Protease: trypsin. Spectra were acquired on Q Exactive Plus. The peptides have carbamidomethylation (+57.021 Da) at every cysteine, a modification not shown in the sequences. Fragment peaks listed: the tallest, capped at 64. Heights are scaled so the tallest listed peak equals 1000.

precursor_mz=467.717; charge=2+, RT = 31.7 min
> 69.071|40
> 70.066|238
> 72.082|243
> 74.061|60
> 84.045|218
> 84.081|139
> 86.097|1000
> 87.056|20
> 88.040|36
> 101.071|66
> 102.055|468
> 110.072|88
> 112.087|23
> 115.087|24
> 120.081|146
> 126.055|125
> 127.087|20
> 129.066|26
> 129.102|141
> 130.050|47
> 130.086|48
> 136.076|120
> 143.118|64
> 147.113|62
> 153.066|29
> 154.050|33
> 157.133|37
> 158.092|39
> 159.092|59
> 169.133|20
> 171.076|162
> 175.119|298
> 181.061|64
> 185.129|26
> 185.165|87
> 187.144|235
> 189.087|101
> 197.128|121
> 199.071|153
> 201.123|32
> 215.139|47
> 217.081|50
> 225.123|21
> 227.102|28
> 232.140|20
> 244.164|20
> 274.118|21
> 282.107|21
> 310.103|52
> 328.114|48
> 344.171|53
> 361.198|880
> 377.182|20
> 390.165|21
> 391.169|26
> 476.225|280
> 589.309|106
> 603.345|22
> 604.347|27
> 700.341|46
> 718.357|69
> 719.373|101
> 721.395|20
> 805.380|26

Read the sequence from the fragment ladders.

Precursor m/z = 467.717, charge = 2+, neutral mass = 933.419 Da.

The y ladder begins at 19.018 (water plus a proton) and is read from the C-terminus:
y1 175.119: +156.101 = R
y2 361.198: +186.079 = W
y3 476.225: +115.027 = D
y4 589.309: +113.084 = L/I
y5 718.357: +129.048 = E
y6 805.380: +87.023 = S
From the last y ion to the intact peptide (MH+): 129.05 = E

Sequence matched: ESEIDWR (theoretical mass 933.419 Da). The mass differences alone cannot distinguish L from I.

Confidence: 99%
Fragment annotation: 175.119 is y1 | 361.198 is y2 | 476.225 is y3 | 589.309 is y4 | 718.357 is y5 | 805.380 is y6 | 217.081 is b2 | 158.092 is y1-NH3 | 344.171 is y2-NH3 | 700.341 is y5-H2O | 199.071 is b2-H2O | 328.114 is b3-H2O | 102.055 is a1 | 189.087 is a2 | 84.045 is Imm-E-H2O | 86.097 is Imm-L/I | 88.040 is Imm-D | 112.087 is Imm-R-NH3 | 159.092 is Imm-W